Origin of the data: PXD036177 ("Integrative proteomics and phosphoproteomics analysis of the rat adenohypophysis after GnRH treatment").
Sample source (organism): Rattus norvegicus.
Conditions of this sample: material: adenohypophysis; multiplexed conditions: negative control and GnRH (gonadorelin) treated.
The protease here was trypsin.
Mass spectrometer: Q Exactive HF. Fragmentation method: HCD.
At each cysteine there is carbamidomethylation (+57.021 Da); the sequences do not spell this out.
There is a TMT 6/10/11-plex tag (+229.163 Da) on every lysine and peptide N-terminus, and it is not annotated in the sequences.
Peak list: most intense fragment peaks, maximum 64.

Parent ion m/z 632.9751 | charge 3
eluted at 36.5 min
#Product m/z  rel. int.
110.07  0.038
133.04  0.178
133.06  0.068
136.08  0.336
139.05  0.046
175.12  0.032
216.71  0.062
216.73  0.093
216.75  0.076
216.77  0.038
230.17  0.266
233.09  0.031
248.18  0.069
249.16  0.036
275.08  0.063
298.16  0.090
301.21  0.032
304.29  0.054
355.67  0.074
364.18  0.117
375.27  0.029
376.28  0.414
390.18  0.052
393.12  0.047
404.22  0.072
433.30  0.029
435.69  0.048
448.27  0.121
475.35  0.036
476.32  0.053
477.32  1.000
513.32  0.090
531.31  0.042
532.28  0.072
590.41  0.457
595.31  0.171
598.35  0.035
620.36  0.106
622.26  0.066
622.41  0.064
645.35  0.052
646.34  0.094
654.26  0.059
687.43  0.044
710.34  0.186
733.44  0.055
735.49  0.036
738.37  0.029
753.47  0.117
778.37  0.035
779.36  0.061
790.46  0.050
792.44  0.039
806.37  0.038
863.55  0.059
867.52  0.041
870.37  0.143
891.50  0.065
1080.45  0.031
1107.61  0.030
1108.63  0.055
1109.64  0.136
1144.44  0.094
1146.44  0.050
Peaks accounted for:
376.28	y1+
477.32	y2+
590.41	y3+
753.47	y4+
867.52	y5+
301.21	b1+
448.27	b2+
595.31	b3+
710.34	b4+
870.37	b5+
1144.44	b7+
531.31	b3-CH4SO+
646.34	b4-CH4SO+
806.37	b5-CH4SO+
1080.45	b7-CH4SO+
275.08	internal-CN
133.04	imm. C(cam)
136.08	imm. Y
230.17	tag ion
Rank 1: AFM(ox)DCCNYITK
Posterior probability: 0.99
Could also be: nothing close
Calculated monoisotopic mass: 1895.8986 Da | Error: +2.6 ppm | Intensity explained: 60% | Bond coverage: 10 of 10 | Species: Rattus norvegicus | Measured neutral mass: 1895.903 Da | Order not fixed by the main ion series: none